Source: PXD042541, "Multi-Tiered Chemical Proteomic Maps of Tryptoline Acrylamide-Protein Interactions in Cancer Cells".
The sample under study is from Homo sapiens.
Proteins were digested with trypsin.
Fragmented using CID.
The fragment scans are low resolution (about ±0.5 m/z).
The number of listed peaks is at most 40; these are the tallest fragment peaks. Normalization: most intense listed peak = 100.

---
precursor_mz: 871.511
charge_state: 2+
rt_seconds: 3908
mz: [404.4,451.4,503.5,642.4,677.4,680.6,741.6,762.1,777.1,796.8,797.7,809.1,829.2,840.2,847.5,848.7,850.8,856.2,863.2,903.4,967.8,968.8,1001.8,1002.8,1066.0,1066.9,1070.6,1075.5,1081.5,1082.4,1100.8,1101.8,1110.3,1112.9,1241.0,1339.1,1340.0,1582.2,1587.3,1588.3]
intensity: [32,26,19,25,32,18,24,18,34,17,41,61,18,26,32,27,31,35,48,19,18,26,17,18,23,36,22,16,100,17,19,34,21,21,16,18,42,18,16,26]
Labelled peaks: b1 404.4 | b2 503.5 | y6 642.4 | y7 741.6 | y9 967.8 | b7 1001.8 | b8 1100.8
ID: [+304.2071]-VVQGSPEVPGITVR - high, 90%
Mods: a TMTpro tag on the N-terminus | Theoretical neutral mass: 1741.0059 Da | Matched intensity: 14% | Source protein: Integrator complex subunit 1 (INTS1, Q8N201) | Location: 1391-1404 | Precursor neutral mass: 1741.007 Da | Residues whose order the peaks leave open: Q3-S5, P6-E7, P9-R14